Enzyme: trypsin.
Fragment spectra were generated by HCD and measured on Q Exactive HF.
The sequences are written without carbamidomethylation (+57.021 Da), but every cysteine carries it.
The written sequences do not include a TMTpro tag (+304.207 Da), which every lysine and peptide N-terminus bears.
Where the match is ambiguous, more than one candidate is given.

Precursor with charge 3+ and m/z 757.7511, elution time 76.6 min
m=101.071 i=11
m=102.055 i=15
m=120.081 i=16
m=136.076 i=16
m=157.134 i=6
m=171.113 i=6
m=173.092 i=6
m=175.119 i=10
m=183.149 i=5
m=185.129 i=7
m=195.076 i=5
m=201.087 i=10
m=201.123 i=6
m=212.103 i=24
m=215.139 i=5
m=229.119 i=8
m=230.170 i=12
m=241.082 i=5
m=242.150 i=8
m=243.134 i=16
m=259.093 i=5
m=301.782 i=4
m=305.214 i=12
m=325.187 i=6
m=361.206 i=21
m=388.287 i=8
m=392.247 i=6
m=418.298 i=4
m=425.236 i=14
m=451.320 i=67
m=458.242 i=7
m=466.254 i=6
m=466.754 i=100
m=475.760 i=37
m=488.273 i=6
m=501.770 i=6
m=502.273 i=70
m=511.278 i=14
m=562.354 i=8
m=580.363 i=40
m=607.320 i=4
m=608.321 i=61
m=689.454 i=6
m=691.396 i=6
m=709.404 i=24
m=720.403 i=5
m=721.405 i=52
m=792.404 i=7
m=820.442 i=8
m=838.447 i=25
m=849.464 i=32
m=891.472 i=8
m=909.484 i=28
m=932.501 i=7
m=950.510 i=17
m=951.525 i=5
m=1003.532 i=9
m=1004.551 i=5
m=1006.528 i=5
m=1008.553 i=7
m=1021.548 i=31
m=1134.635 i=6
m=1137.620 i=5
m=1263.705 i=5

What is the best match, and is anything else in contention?
- SSELQTAIEVAEEEK | 90%

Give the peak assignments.
451.32 y1; 580.36 y2; 709.40 y3; 838.45 y4; 909.48 y5; 1008.55 y6; 392.25 b1; 608.32 b3; 721.41 b4; 849.46 b5; 950.51 b6; 1021.55 b7; 1134.64 b8; 562.35 y2-H2O; 691.40 y3-H2O; 820.44 y4-H2O; 891.47 y5-H2O; 932.50 b6-H2O; 1003.53 b7-H2O; 157.13 internal AI-CO; 171.11 internal VA; 173.09 internal TA; 185.13 internal AI; 201.09 internal AE; 201.12 internal EV-CO; 215.14 internal EL-CO; 229.12 internal EV; 241.08 internal EE-H2O; 242.15 internal LQ; 243.13 internal EL; 259.09 internal EE; 101.07 imm(Q); 102.06 imm(E); 305.21 whole tag

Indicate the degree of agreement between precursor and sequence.
With a calculated m/z of 757.7452, the error comes to +7.7 ppm.